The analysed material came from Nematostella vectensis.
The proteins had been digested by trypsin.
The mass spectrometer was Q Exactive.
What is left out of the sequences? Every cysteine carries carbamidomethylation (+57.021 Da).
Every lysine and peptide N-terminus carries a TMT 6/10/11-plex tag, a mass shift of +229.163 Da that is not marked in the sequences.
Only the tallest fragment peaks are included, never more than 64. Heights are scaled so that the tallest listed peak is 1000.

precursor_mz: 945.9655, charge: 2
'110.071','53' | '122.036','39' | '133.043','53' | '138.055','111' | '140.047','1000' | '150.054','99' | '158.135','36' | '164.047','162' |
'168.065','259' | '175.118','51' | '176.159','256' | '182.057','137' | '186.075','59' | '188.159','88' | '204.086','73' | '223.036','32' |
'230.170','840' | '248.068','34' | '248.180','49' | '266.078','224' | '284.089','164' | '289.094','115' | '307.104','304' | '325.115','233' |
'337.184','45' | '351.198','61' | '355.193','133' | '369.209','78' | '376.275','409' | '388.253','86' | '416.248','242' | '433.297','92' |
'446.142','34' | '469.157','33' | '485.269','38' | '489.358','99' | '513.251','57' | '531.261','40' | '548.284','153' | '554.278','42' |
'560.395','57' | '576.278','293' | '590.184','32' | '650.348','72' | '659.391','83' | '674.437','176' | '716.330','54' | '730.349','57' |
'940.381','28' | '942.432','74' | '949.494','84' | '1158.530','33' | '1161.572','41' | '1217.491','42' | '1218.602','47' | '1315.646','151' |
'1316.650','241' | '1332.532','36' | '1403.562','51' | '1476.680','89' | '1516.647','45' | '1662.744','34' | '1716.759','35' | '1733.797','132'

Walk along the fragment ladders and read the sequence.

Precursor at m/z 945.9655 and 2+, hence neutral mass 1889.916 Da.

Reading the y ions from the C-terminus, with water plus a proton (19.018) as the start:
y1 376.275: +357.257 = K(+229.16)
y2 489.358: +113.083 = L/I
y3 560.395: +71.037 = A
y4 674.437: +114.042 = N
y6 949.494: +275.057 = a gap that may be C(+57.02) + D (this step gives no order)
y8 1161.572: +212.078 = a gap that may be D + P (this step gives no order)
y9 1218.602: +57.030 = G
y10 1315.646: +97.044 = P
Gap from the last y ion to MH+: 575.28 = a gap that may be C(+57.02) + W, after taking off the terminal +229.16 (this step gives no order)

Here is the b series, read from the N-terminus and starting from a proton (1.007):
b1 416.248: +415.241 = W with the terminal +229.16
b2 576.278: +160.030 = C(+57.02)
b4 730.349: +154.071 = a gap that may be G + P (this step gives no order)
b6 942.432: +212.083 = a gap that may be D + P (this step gives no order)
b8 1217.491: +275.059 = a gap that may be C(+57.02) + D (this step gives no order)

These singly charged ions give only part of the sequence: WCPG(212.083 Da)(275.059 Da)NALK. Each L may be isoleucine.

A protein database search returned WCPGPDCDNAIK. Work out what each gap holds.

- PD: calculated 212.080, observed 212.083
- C(cam)D: calculated 275.058, observed 275.059
Peptide mass: 1889.917 Da (calculated).

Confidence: 0.99
Labelled peaks: 230.17 (intact tag), 376.28 (y1), 576.28 (b2), 416.25 (b1), 1316.65 (y10 iso1), 674.44 (y4), 548.28 (a2), 1315.65 (y10), 489.36 (y2), 388.25 (a1), 949.49 (y6), 942.43 (b6), 560.40 (y3), 730.35 (b4), 133.04 (immonium C(cam)), 1218.60 (y9), 1217.49 (b8), 1161.57 (y8)